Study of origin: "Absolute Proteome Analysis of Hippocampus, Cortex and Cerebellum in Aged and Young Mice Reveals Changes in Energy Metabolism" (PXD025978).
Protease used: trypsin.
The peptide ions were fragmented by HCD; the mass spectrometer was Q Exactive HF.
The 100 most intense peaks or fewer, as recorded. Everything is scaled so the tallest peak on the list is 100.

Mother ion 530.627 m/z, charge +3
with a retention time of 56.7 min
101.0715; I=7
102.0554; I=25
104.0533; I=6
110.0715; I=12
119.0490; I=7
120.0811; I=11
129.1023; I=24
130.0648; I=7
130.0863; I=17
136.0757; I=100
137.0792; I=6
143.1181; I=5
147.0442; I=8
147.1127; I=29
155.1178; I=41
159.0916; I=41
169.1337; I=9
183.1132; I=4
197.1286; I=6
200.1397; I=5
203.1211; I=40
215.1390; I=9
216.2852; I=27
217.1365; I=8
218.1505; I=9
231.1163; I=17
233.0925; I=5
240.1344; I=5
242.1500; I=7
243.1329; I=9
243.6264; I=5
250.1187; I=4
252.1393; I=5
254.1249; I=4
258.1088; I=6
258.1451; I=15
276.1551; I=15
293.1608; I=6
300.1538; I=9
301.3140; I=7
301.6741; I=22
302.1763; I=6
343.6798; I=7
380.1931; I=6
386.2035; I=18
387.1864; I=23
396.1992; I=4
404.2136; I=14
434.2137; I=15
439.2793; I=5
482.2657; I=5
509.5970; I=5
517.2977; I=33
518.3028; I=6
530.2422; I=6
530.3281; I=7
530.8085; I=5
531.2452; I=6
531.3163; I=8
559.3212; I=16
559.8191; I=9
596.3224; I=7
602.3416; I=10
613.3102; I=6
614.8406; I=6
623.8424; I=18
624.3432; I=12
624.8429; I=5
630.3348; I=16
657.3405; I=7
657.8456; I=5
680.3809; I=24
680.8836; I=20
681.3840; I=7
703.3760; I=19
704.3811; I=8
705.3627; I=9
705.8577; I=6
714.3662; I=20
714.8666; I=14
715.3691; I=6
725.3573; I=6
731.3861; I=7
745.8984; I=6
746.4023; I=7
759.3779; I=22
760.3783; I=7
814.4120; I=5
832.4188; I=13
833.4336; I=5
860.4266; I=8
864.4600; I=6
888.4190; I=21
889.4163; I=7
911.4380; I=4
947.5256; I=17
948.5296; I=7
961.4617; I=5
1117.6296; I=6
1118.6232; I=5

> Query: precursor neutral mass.
The expression (m/z − 1.00728) × 3 evaluates to 1588.859 Da.

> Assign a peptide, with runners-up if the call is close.
VMLEGISASRNTLAK (0.99)

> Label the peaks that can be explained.
147.1127 y1+, 218.1505 y2+, 947.5256 y9+, 1117.6296 y11+, 559.3212 y11++, 623.8424 y12++, 680.3809 y13++, 745.8984 y14++, 231.1163 b2+, 630.3348 b12++, 129.1023 y1-H2O+, 130.0863 y1-NH3+, 200.1397 y2-H2O+, 614.8406 y12-H2O++, 203.1211 a2+, 240.1344 int. GIS-H2O, 258.1451 int. GIS, 300.1538 int. LEG, 387.1864 int. EGIS, 102.0554 immonium E, 104.0533 immonium M, 559.8191 y11++ isotope, 624.3432 y12++ isotope, 624.8429 y12++ 2nd isotope, 680.8836 y13++ isotope, 681.3840 y13++ 2nd isotope, 746.4023 y14++ isotope, 948.5296 y9+ isotope, 1118.6232 y11+ isotope
Likely interfering peptide: YNRPVEEWLQEK/3 at m/z 530.94, with 276.1551 y2+, 404.2136 y3+, 434.2137 b3+, 517.2977 y4+, 703.3760 y5+, 759.3779 b6+, 832.4188 y6+, 888.4190 b7+, 961.4617 y7+